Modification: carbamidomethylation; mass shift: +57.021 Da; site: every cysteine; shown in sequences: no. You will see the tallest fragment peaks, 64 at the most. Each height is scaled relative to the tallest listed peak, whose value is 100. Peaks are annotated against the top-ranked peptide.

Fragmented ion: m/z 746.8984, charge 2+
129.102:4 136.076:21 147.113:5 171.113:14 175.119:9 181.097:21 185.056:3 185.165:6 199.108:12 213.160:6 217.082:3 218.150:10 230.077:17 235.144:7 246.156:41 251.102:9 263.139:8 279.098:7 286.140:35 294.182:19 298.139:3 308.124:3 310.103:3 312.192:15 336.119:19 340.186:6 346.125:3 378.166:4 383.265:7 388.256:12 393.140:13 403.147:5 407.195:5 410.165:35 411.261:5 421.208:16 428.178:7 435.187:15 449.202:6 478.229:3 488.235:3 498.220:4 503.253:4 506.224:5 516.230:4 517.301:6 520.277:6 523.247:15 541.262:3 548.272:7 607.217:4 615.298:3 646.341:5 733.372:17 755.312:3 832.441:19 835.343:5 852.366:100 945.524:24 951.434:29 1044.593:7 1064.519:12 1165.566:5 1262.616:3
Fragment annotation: 147.113 y1+ +K | 218.150 y2+ +A | 388.256 y4+ +GI | 517.301 y5+ +E | 646.341 y6+ +E | 733.372 y7+ +S | 832.441 y8+ +V | 945.524 y9+ +I | 1044.593 y10+ +V | 171.113 b2+ +IG | 286.140 b3+ +D | 449.202 b4+ +Y | 548.272 b5+ +V | 129.102 y1-H2O+ | 421.208 a4+ | 520.277 a5+ | 336.119 internal GDY | 346.125 internal SEE | 378.166 internal DYV | 403.147 internal SEEG | 435.187 internal GDYV | 136.076 imm. Y
Rank 1: IGDYVIVSEEGIAK, 99%
Modifications: none | Chemical formula: C67H109N15O23 | Calculated mass: 1491.7821 Da | Backbone bonds with an ion: 11 of 13 | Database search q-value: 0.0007 | Measured neutral mass: 1491.782 Da | Termini: one end was not made by the enzyme | Stretches of unproven order: I1-G2, G11-I12

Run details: Species in the dataset: Spodoptera frugiperda and Trichoplusia ni. Experimental condition: strain: Sf21; material: cells; extract: tryptic peptides, high pH reversed-phase prefractionated; method: MaxQuant Andromeda peak list, HCD FTMS. Proteolysis was carried out with trypsin. Fragment m/z values are singly charged equivalents where a charge could be assigned, and as recorded otherwise.